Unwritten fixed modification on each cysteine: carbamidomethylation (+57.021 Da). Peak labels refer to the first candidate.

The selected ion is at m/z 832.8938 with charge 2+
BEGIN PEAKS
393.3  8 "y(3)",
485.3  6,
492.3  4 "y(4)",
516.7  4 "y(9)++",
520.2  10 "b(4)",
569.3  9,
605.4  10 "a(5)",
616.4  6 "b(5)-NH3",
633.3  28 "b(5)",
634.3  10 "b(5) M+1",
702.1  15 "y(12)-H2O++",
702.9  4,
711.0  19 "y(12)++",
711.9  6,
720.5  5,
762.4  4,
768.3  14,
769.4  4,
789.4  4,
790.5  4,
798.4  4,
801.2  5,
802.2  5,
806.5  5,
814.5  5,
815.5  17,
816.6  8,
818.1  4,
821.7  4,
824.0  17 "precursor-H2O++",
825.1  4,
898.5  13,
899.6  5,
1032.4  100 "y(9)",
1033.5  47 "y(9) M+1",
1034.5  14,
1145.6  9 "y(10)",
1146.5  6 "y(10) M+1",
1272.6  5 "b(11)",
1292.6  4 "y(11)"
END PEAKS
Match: LMQM[Oxidation]IPNEEAVMSR
Confidence: probable
Not ruled out: LM[Oxidation]QMIPNEEAVMSR (outside chance)
These differ only in where the modification sits.
Modifications: oxidation on M4; Elemental formula: C68H117N19O23S3; Calculated mass: 1663.7732 Da; Precursor error: -0.1 ppm; Intensity explained: 67%; Neutral mass: 1663.773 Da

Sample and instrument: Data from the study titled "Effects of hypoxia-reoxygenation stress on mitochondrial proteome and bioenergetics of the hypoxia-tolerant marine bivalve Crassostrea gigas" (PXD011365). The material is from Magallana gigas. Experimental condition: material: gill mitochondria; extract: phosphoprotein-enriched mitochondrial proteins. The protease used was trypsin. Low-resolution MS/MS; allow 0.5 m/z on fragment masses.